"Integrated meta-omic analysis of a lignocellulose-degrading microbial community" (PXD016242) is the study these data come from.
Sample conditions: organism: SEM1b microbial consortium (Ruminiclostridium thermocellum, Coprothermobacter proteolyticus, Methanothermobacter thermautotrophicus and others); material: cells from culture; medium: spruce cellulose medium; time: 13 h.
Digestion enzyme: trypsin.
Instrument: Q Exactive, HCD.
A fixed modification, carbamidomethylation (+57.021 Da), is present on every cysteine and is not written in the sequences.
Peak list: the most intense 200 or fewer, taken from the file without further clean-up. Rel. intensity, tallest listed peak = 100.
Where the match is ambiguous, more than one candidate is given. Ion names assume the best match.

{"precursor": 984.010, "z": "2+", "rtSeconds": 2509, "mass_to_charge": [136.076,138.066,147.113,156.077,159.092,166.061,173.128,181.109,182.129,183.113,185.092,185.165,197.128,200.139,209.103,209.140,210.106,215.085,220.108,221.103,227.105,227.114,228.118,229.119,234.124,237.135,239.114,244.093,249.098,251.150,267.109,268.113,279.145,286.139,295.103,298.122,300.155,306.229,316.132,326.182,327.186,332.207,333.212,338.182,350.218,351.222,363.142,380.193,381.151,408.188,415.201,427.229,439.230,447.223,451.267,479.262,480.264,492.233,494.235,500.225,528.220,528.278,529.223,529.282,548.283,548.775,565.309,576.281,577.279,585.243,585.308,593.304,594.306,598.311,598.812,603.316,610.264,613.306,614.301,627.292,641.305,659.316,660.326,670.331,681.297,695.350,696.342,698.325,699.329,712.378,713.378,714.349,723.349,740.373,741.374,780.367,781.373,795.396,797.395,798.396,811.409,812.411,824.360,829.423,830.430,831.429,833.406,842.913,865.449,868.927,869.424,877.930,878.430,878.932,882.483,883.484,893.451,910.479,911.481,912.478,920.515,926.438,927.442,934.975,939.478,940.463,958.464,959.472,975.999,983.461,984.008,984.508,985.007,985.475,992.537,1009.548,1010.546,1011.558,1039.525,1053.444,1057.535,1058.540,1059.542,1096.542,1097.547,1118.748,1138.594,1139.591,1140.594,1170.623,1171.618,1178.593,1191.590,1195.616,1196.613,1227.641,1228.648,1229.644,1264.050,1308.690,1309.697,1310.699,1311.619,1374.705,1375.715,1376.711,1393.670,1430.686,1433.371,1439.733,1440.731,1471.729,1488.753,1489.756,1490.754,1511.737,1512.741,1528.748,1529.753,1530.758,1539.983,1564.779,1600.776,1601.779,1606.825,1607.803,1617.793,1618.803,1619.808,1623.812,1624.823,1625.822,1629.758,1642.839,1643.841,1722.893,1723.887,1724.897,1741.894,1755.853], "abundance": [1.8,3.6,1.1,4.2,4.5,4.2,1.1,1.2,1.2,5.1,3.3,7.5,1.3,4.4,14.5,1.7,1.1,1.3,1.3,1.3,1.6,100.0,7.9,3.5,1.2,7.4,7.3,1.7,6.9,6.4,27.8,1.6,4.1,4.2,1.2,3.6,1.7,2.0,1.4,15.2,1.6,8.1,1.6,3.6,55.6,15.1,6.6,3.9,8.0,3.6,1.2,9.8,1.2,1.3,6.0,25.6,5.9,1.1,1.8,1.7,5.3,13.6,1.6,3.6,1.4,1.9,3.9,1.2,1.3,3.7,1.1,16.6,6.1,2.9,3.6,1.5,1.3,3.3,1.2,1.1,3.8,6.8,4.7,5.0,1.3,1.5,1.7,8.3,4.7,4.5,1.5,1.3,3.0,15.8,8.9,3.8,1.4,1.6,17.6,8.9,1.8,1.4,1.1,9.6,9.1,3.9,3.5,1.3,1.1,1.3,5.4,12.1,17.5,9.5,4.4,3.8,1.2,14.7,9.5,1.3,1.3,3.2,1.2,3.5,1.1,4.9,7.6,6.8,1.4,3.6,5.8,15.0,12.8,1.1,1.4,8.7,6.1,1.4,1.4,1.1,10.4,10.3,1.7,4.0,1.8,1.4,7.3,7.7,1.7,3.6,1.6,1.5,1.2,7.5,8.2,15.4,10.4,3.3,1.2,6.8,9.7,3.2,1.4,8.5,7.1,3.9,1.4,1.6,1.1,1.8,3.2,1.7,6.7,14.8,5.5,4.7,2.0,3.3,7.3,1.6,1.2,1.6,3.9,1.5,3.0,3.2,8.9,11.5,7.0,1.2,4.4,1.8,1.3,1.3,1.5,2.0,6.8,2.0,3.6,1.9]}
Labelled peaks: a2 185.165, y2-H2O 209.103, VH-CO internal 209.140, y2-H2O iso1 210.106, y2 227.114, y2 iso1 228.118, VE internal 229.119, VH internal 237.135, HE-CO internal 239.114, EN internal 244.093, HE-H2O internal 249.098, IH internal 251.150, HE internal 267.109, HE internal iso1 268.113, VEG internal 286.139, EGL internal 300.155, y3 326.182, y3 iso1 327.186, b3-H2O 332.207, b3-H2O iso1 333.212, TVH internal 338.182, b3 350.218, b3 iso1 351.222, HEN-H2O internal 363.142, IHE internal 380.193, HEN internal 381.151, y4 427.229, TTVH internal 439.230, a4 451.267, b4 479.262, b4 iso1 480.264, IHEN internal 494.235, HENF internal 528.220, y5 528.278, HENF internal iso1 529.223, y5 iso1 529.282, a5 565.309, b5-NH3 576.281, b5 593.304, b5 iso1 594.306, b11++ 598.311, b11++ iso1 598.812, y6-H2O 641.305, y6 659.316, y6 iso1 660.326, a6 712.378, a6 iso1 713.378, b6-NH3 723.349, b6 740.373, b6 iso1 741.374, b7-NH3 780.367, b7-NH3 iso1 781.373, b7 797.395, b7 iso1 798.396, y8-H2O 811.409, y8-H2O iso1 812.411, y8 829.423, y8 iso1 830.430, y8 iso2 831.429, y16-H2O++ 868.927, y16-NH3++ 869.424, y16++ 877.930, y16++ iso1 878.430, y16++ iso2 878.932, a8 882.483, a8 iso1 883.484, b8-NH3 893.451, b8 910.479, b8 iso1 911.481, b8 iso2 912.478, b17++ 939.478, y9-H2O 940.463, y9 958.464, y9 iso1 959.472, p++ 984.008, b9 1009.548, b9 iso1 1010.546, y10-H2O 1039.525, y10 1057.535, y10 iso1 1058.540, y10 iso2 1059.542, b10 1138.594, b10 iso1 1139.591, b10 iso2 1140.594, y11 1170.623, y11 iso1 1171.618, b11-NH3 1178.593, b11 1195.616, b11 iso1 1196.613, y12 1227.641, y12 iso1 1228.648, y12 iso2 1229.644, b12 1308.690, b12 iso1 1309.697, b12 iso2 1310.699, y13 1374.705, y13 iso1 1375.715, y13 iso2 1376.711, b13 1439.733, y14-NH3 1471.729, y14 1488.753, y15-NH3 1600.776, y15-NH3 iso1 1601.779, y15 1617.793, y15 iso1 1618.803, y15 iso2 1619.808, b15-H2O 1623.812, b16-H2O 1722.893
Sequence: VIHENFGIVEGLMTTVHA
Reliability: 99%
Chemical formula: C88H139N23O26S | Bonds covered: 16 of 17 | Protein match: Glyceraldehyde-3-phosphate dehydrogenase (Cthe_0137, A3DBP9) | Position in protein: 162-179 | Peptide ends: one end was not made by the enzyme | Order taken from the database: V1-I2